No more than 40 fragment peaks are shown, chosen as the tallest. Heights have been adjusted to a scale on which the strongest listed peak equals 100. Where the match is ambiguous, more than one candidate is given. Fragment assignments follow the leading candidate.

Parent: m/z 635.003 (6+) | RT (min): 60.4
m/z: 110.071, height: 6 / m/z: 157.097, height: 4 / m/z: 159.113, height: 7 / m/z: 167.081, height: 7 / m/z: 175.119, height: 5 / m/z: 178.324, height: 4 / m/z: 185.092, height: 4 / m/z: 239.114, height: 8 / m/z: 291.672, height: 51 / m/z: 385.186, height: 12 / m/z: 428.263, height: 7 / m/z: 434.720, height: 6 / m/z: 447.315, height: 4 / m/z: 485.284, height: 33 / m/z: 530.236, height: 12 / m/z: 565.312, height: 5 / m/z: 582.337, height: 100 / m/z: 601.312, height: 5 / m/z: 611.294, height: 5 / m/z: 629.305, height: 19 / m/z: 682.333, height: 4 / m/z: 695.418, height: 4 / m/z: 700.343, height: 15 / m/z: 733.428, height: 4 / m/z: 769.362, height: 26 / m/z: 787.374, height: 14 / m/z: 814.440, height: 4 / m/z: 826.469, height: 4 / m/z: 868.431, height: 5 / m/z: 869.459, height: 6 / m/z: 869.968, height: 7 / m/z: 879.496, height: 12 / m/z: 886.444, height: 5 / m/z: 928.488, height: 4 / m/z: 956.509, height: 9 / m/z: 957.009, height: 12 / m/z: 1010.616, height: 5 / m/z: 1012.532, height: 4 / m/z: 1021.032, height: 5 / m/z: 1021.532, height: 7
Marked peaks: y(1) = 175.119, y(4) = 428.263, y(5) = 485.284, y(6) = 582.337, y(6)^2 = 291.672, y(7) = 695.418, b(2) = 239.114, b(5) = 530.236, b(6) = 629.305, b(7) = 700.343, b(8) = 787.374, b(9) = 886.444, y(6)-17 = 565.312, b(6)-18 = 611.294, b(7)-18 = 682.333, b(8)-18 = 769.362, b(8)-18^2 = 385.186, b(9)-18 = 868.431, b(9)-18^2 = 434.720, a(6) = 601.312, internal GV = 157.097, internal PS-18 = 167.081, internal PS = 185.092, imm. H = 110.071
Hits:
1. HTFSGVASVESSSGEAFHVGK[+229.1629]TPIVGQPSIPGGPVR: fairly confident
Modifications: a TMT 6/10/11-plex tag on K21
Chemical formula: C166[13C]4H267N46[15N]O52
Calculated monoisotopic mass: 3803.9798 Da
Intensity explained: 79%
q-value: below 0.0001
Species: Bos taurus

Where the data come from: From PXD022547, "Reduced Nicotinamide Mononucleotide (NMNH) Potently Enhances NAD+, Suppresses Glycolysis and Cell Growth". The analysed material came from Homo sapiens. Experimental condition: material: cultured cells. Enzyme used for proteolysis: trypsin. The instrument was Orbitrap Fusion Lumos, and the fragmentation method was HCD.